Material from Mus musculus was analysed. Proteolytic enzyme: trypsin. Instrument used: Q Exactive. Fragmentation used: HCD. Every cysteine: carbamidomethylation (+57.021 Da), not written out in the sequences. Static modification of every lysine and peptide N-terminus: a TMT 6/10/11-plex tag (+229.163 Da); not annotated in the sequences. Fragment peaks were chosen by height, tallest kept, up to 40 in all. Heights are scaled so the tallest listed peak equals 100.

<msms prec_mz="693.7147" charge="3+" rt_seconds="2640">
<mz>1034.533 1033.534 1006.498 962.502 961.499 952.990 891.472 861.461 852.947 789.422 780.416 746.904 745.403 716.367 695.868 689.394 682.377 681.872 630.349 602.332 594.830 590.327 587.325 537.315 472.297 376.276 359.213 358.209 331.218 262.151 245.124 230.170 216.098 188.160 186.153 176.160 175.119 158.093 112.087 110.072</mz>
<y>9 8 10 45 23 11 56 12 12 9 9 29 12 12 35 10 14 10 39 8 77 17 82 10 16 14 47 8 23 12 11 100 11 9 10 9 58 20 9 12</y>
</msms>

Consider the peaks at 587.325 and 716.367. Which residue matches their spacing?
The step is 129.042; glutamate (E) has residue mass 129.043 and matches it.

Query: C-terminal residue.
R, arginine.

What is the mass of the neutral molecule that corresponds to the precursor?
Multiplying (m/z − 1.00728) by 3 gives a neutral mass of 2078.122 Da.

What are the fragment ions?
175.119 (y1) | 262.151 (y2) | 590.327 (y5) | 689.394 (y6) | 891.472 (y8) | 1006.498 (y9) | 682.377 (y10^2+) | 746.904 (y11^2+) | 359.213 (b1) | 472.297 (b2) | 587.325 (b3) | 716.367 (b4) | 537.315 (b5^2+) | 594.830 (b6^2+) | 630.349 (b7^2+) | 695.868 (b8^2+) | 745.403 (b9^2+) | 852.947 (b11^2+) | 158.093 (y1-17) | 245.124 (y2-17) | 358.209 (y3-17) | 331.218 (a1) | 216.098 (int SQ) | 602.332 (int DEK) | 112.087 (Imm-R-17) | 230.170 (tag ion)

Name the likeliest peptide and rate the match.
1. Q[Deamidated]LDEKDAMVSQLSR: 90%

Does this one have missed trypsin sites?
Missed after K5; count 1.

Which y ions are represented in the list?
y1, y2, y5, y6, y8, y9, y10 and y11.